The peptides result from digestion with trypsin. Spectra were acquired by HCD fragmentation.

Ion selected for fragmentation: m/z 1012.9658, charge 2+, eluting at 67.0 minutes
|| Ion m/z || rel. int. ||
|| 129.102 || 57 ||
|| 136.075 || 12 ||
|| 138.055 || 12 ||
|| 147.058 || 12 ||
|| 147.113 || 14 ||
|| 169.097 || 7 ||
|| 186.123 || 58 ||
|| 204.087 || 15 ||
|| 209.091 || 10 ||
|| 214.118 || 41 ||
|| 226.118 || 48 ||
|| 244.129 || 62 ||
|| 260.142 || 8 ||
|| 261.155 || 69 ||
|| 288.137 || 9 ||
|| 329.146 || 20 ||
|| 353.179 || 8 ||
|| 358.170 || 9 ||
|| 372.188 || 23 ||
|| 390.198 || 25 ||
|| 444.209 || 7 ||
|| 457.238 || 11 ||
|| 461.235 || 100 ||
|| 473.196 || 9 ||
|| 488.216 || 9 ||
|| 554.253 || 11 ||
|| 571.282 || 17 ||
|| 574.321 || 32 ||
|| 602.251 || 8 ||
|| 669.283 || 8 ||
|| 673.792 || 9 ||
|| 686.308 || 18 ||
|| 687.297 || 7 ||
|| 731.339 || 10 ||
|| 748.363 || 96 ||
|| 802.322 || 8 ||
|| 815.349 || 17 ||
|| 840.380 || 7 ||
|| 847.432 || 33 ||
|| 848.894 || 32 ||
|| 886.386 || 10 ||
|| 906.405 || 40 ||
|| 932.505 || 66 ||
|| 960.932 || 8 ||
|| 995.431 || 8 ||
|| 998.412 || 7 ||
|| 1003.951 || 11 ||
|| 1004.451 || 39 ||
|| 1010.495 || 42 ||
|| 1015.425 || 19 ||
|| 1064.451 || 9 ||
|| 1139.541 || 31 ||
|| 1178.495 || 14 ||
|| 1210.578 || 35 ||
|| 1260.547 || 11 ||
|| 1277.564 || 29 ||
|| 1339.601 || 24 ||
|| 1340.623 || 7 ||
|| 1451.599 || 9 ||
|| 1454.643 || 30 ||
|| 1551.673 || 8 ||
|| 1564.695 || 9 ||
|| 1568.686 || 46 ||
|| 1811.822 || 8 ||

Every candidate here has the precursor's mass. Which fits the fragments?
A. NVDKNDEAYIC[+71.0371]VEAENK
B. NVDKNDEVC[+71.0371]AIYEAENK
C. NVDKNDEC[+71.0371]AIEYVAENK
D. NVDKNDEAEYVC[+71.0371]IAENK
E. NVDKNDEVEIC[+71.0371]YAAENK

Result: D, NVDKNDEAEYVC[+71.0371]IAENK. Matched b and y ions per candidate: 20 for A, 18 for B, 18 for C, 28 for D and 18 for E.

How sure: 0.90
Peak labels: 129.102 is y1-H2O, 136.075 is Imm-Y, 147.113 is y1, 186.123 is a2, 214.118 is b2, 244.129 is y2-NH3, 260.142 is internal-C[+71.0371]I-CO, 261.155 is y2, 288.137 is internal-C[+71.0371]I, 329.146 is b3, 358.170 is internal-DKN, 372.188 is y3-H2O, 390.198 is y3, 444.209 is y4-NH3, 457.238 is b4, 461.235 is y4, 473.196 is internal-DKND, 488.216 is internal-C[+71.0371]IAE, 554.253 is b5-NH3, 571.282 is b5, 574.321 is y5, 669.283 is b6-NH3, 686.308 is b6, 731.339 is y6-NH3, 748.363 is y6, 815.349 is b7, 840.380 is y14-NH3^2, 847.432 is y7, 848.894 is y14^2, 886.386 is b8, 906.405 is y15^2, 998.412 is b9-NH3, 1003.951 is prec-H2O^2, 1004.451 is prec-NH3^2, 1010.495 is y8, 1015.425 is b9, 1139.541 is y9, 1178.495 is b10, 1210.578 is y10, 1260.547 is b11-NH3, 1277.564 is b11, 1339.601 is y11, 1340.623 is y11+i, 1451.599 is b12, 1454.643 is y12, 1551.673 is y13-NH3, 1564.695 is b13, 1568.686 is y13, 1811.822 is y15